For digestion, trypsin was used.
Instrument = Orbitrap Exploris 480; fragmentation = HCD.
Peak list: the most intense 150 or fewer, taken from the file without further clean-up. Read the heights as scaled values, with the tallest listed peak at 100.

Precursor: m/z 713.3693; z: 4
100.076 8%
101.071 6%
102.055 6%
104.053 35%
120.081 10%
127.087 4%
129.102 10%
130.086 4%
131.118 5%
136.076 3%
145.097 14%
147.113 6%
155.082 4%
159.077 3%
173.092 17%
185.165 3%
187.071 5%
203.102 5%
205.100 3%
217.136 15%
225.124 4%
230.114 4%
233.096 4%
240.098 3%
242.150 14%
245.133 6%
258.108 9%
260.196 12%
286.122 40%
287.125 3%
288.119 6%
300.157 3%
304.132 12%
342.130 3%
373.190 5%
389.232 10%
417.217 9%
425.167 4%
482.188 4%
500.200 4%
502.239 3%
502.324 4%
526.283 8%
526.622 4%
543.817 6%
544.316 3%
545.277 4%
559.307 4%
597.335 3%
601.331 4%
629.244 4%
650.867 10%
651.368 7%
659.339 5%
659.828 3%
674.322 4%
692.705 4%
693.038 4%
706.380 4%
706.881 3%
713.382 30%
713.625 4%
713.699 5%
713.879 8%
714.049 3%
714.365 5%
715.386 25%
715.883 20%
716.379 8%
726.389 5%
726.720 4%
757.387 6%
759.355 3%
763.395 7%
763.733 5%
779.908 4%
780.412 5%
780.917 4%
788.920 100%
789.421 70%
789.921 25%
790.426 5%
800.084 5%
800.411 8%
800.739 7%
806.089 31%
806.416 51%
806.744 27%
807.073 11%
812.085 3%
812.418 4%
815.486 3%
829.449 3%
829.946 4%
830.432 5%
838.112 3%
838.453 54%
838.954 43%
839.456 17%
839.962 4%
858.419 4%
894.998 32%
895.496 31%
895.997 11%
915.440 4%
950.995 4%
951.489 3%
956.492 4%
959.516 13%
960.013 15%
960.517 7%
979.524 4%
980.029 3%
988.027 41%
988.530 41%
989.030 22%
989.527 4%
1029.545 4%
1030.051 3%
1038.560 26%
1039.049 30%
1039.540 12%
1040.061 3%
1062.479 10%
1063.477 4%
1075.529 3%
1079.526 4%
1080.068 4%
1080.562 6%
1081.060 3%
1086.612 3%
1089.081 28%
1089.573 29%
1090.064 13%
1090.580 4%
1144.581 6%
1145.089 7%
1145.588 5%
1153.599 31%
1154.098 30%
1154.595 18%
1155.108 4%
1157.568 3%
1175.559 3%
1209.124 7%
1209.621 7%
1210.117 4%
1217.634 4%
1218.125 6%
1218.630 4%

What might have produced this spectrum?
ATMLQETTGELVFEVDRDANKIEIK
Conf.: 0.99

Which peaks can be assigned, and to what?
101.071 = Q immonium; 102.055 = E immonium; 104.053 = M immonium; 120.081 = F immonium; 129.102 = y1-H2O; 130.086 = y1-NH3; 145.097 = a2; 147.113 = y1; 155.082 = b2-H2O; 159.077 = internal-TG; 173.092 = b2; 187.071 = internal-GE; 203.102 = internal-TT; 205.100 = internal-TM-CO; 217.136 = internal-ML-CO; 230.114 = internal-QE-CO; 233.096 = internal-TM; 240.098 = internal-QE-H2O; 242.150 = internal-LQ; 245.133 = internal-ML; 258.108 = internal-QE; 260.196 = y2; 286.122 = b3-H2O; 287.125 = b3-H2O M+1; 288.119 = internal-TGE; 300.157 = internal-GEL; 304.132 = b3; 373.190 = internal-MLQ; 417.217 = b4; 502.324 = y4; 526.283 = y13+++; 526.622 = y13+++ M+1; 543.817 = y9++; 544.316 = y9++ M+1; 545.277 = b5; 559.307 = y14+++; 601.331 = y10++; 650.867 = y11++; 651.368 = y11++ M+1; 674.322 = b6; 692.705 = y18+++; 693.038 = y18+++ M+1; 706.380 = y12-H2O++; 706.881 = y12-H2O++ M+1; 715.386 = y12++; 715.883 = y12++ M+1; 716.379 = y12++ M+2; 726.389 = y19+++; 726.720 = y19+++ M+1; 779.908 = y13-H2O++; 780.412 = y13-NH3++; 780.917 = y13-NH3++ M+1; 788.920 = y13++; 789.421 = y13++ M+1; 789.921 = y13++ M+2; 790.426 = y13++ M+3; 812.085 = y21+++; 812.418 = y21+++ M+1; 829.449 = y14-H2O++; 829.946 = y14-H2O++ M+1; 838.453 = y14++; 838.954 = y14++ M+1; 839.456 = y14++ M+2; 839.962 = y14++ M+3; 894.998 = y15++; 895.496 = y15++ M+1; 895.997 = y15++ M+2; 950.995 = y16-NH3++; 951.489 = y16-NH3++ M+1; 959.516 = y16++; 960.013 = y16++ M+1; 960.517 = y16++ M+2; 979.524 = y17-NH3++; 980.029 = y17-NH3++ M+1; 988.027 = y17++; 988.530 = y17++ M+1; 989.030 = y17++ M+2; 989.527 = y17++ M+3; 1029.545 = y18-H2O++; 1030.051 = y18-H2O++ M+1; 1038.560 = y18++; 1062.479 = b10; 1063.477 = b10 M+1; 1080.068 = y19-H2O++; 1080.562 = y19-NH3++; 1081.060 = y19-NH3++ M+1; 1089.081 = y19++; 1144.581 = y20-H2O++; 1145.089 = y20-H2O++ M+1; 1145.588 = y20-H2O++ M+2; 1153.599 = y20++; 1154.098 = y20++ M+1; 1154.595 = y20++ M+2; 1175.559 = b11; 1209.124 = y21-NH3++; 1209.621 = y21-NH3++ M+1; 1210.117 = y21-NH3++ M+2; 1217.634 = y21++; 1218.125 = y21++ M+1; 1218.630 = y21++ M+2

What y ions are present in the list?
y1, y2, y4, y9, y10, y11, y12, y13, y14, y15, y16, y17, y18, y19, y20 and y21.

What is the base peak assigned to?
m/z: 788.920 | Ion: y13++ | Description: the last 13 residues (FEVDRDANKIEIK), charge 2+